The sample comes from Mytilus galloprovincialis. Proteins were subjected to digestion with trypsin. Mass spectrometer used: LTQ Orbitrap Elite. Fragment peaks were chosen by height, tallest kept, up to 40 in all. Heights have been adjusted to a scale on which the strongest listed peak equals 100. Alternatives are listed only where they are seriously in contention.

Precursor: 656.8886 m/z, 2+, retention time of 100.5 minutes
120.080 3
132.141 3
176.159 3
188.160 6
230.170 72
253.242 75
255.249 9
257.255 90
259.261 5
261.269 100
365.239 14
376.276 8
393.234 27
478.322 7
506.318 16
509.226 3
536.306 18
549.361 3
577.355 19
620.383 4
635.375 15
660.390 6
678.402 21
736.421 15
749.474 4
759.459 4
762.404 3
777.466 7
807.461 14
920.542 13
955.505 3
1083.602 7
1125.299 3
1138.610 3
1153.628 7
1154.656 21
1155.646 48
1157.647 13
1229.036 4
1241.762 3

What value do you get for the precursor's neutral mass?
1311.763 Da, where the mass equals 2 times (m/z − 1.00728).

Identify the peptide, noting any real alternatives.
(tmt)-YLATVC(cam)K(tmt)
Match probability: 99%

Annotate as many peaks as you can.
intact tag: 230.17
a1+: 365.24
y1+: 376.28
b1+: 393.23
a2+: 478.32
b2+: 506.32
y2+: 536.31
a3+: 549.36
b3+: 577.36
y3+: 635.38
b4-H2O+: 660.39
b4+: 678.40
y4+: 736.42
a5+: 749.47
b5-H2O+: 759.46
b5+: 777.47
y5+: 807.46
y6+: 920.54

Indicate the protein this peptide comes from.
Coronin (MGAL_10B069453, A0A8B6CM73), residues 693 to 699.